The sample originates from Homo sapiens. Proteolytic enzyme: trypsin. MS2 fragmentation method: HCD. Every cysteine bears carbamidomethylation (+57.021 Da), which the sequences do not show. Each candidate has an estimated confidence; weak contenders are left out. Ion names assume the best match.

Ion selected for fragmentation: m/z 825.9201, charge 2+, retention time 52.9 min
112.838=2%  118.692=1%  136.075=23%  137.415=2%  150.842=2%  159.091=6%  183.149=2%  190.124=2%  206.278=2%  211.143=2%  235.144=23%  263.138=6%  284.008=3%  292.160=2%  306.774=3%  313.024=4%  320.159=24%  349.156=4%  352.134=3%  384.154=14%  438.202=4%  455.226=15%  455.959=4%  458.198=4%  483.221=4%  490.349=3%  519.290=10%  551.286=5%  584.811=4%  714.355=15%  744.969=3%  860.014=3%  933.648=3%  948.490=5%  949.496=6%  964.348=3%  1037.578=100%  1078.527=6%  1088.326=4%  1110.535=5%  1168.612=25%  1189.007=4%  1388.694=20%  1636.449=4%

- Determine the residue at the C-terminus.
  Arginine (R)

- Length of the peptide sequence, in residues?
  It contains 13 residues.

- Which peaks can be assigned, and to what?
  136.075 imm. Y
183.149 int. PL-CO
211.143 int. PL
235.144 a2
263.138 b2
320.159 b3
352.134 int. GYM
384.154 int. YGY
455.226 a4
483.221 b4
519.290 y8(2+)
551.286 y4
584.811 y9(2+)
714.355 y5
1037.578 y8
1168.612 y9
1388.694 y11

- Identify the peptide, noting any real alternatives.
  VYGYMPLLYTQFR
Estimated confidence: confident

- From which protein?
  Exostosin-like 3 (EXTL3, O43909), residues 886 to 898.